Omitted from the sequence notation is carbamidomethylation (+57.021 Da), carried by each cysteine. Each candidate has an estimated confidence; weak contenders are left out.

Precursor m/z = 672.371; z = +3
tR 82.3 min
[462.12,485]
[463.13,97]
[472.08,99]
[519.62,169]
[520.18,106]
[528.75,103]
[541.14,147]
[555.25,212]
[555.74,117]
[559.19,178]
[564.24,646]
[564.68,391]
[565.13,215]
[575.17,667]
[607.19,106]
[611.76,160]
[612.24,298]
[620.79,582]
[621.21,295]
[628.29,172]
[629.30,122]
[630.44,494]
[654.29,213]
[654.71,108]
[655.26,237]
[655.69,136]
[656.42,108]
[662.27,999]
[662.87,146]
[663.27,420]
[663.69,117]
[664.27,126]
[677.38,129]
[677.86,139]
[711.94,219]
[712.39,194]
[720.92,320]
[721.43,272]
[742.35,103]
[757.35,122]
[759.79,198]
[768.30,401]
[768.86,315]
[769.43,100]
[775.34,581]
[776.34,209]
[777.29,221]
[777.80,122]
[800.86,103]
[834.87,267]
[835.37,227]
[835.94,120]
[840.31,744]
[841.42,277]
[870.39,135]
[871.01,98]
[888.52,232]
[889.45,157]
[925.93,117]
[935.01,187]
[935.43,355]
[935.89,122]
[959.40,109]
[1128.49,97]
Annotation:
662.27 y6
575.17 y5
564.24 b12^2
620.79 b13^2
775.34 y7
462.12 y4
935.43 b19^2
720.92 b15^2
834.87 b17^2
888.52 y8
777.29 b16^2
776.34 y7+i
889.45 y8+i
677.86 b14^2
870.39 b18^2 or y8-H2O
757.35 y7-H2O
959.40 y9
742.35 b8
528.75 b11^2
463.13 y4+i
First choice: KGTVIADGVSQALLSLDAEK
How sure: very high, 99%
Runners-up: none close
Modified residues: none
Chemical formula: C87H151N23O31
Calculated mass: 2014.0946 Da
Matched intensity: 42%
Protein match: Glycine--tRNA ligase beta subunit (glyS, A0A7Y2RAB5)
Residues: 607-626

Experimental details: Sample organism: Rhizobium cf. leguminosarum. Sample details: material: whole cell lysate; treatment: sulfoquinovose. Proteolytic enzyme: trypsin. Acquired on LTQ Orbitrap Elite with CID. Expect fragment mass errors of up to 0.5 m/z.